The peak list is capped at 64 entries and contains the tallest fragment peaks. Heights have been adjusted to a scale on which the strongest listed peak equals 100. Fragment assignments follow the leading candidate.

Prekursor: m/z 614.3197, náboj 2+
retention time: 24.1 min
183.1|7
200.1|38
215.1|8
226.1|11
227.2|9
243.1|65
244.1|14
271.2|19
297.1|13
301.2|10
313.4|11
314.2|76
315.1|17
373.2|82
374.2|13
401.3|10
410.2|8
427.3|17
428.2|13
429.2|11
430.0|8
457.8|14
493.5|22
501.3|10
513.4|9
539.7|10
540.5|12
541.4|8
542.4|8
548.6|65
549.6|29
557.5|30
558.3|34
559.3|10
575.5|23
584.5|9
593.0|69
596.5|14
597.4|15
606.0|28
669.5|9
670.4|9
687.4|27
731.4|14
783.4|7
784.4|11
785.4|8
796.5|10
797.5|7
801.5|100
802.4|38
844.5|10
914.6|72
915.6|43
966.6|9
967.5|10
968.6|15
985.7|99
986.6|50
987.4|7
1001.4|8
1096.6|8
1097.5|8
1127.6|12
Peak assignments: 373.2 y3, 501.3 y4, 558.3 y5, 687.4 y6, 801.5 y7, 401.3 y7²⁺, 914.6 y8, 457.8 y8²⁺, 985.7 y9, 493.5 y9²⁺, 557.5 y10²⁺, 243.1 b2, 314.2 b3, 427.3 b4, 670.4 b6, 783.4 y7-H2O, 784.4 y7-NH3, 968.6 y9-NH3, 1096.6 y10-NH3, 226.1 b2-NH3, 297.1 b3-NH3, 410.2 b4-NH3, 215.1 a2, 374.2 y3 M+1, 559.3 y5 M+1, 802.4 y7 M+1, 915.6 y8 M+1, 986.6 y9 M+1
Best hit: (+43.01)-AQALNEGKPEK (medium)
Precursor neutral mass: 1226.625 Da

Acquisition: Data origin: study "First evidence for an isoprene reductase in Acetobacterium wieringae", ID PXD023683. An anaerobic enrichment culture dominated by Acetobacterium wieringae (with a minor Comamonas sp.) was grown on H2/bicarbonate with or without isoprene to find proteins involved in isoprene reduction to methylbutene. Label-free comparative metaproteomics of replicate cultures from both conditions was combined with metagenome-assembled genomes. Recorded for this sample: organism: enrichment culture (Acetobacterium wieringae and Comamonas sp.); material: cells; medium: H2/bicarbonate minimal medium; treatment: no isoprene; time: 10 days. Enzyme used for proteolysis: trypsin. The fragmentation method was HCD, and the measurements were made on Orbitrap Fusion Lumos. Fragment masses are of low resolution, good to about 0.5 m/z.